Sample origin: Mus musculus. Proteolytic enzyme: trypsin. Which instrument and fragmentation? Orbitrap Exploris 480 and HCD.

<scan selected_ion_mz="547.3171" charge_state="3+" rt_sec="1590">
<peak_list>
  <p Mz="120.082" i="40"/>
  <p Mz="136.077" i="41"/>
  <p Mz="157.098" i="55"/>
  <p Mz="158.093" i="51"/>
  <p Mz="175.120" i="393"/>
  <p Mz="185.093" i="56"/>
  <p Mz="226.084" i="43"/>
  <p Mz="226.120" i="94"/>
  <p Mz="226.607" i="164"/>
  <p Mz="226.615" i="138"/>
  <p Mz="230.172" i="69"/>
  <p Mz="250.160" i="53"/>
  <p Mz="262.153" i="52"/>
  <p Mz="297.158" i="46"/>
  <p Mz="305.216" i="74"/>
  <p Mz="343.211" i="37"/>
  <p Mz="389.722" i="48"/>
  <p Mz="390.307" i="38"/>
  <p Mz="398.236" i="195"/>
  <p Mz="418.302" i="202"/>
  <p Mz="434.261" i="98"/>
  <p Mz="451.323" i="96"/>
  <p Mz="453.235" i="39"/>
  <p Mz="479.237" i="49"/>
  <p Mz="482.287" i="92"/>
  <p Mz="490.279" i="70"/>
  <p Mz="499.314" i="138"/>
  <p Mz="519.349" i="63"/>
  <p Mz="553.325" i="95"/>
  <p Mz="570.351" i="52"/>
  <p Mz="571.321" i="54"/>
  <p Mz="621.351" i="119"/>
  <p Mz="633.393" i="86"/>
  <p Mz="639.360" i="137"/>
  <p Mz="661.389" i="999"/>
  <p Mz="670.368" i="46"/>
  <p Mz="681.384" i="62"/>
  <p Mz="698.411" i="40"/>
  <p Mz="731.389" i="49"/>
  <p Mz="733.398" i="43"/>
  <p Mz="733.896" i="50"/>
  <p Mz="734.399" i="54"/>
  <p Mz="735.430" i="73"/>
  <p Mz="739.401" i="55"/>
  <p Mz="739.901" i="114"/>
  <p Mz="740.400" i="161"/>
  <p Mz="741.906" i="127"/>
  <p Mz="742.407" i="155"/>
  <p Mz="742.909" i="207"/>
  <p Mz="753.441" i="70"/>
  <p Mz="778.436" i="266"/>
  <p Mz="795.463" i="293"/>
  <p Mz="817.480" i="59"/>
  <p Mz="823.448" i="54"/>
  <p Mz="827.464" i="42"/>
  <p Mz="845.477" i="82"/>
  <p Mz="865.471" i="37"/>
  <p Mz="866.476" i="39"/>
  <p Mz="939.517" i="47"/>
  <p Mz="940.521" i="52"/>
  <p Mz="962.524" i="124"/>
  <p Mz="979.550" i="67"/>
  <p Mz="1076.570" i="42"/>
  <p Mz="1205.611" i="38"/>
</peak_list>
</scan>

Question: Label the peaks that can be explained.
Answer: {"175.120": "y1 +R", "499.314": "y4 +PAR", "250.160": "y4(2+)", "570.351": "y5 +A", "698.411": "y6 +Q", "795.463": "y7 +P", "398.236": "y7(2+)", "979.550": "y9 +PS", "490.279": "y9(2+)", "418.302": "b1 +[TMTpro]-L", "661.389": "b3 +EN", "845.477": "b5 +PS", "158.093": "y1-17", "482.287": "y4-17", "553.325": "y5-17", "681.384": "y6-17", "778.436": "y7-17", "389.722": "y7-17(2+)", "865.471": "y8-17", "962.524": "y9-17", "1076.570": "y10-17", "1205.611": "y11-17", "827.464": "b5-18", "390.307": "a1", "519.349": "a2", "633.393": "a3", "817.480": "a5", "157.098": "PS-28 internal", "185.093": "PS internal", "226.120": "PQ internal", "297.158": "PQA internal", "621.351": "PQAPAR internal", "305.216": "cleaved tag", "866.476": "y8-17 isotope"}

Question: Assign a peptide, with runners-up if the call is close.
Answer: [TMTpro]-LENPSPQAPARR
Probability correct: 99%
Next best: none

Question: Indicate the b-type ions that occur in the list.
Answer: b1, b3 and b5.

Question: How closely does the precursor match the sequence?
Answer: The calculated value is m/z 547.3115, and the resulting error is +10.2 ppm.

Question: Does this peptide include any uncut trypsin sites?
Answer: The count is 1, after R11.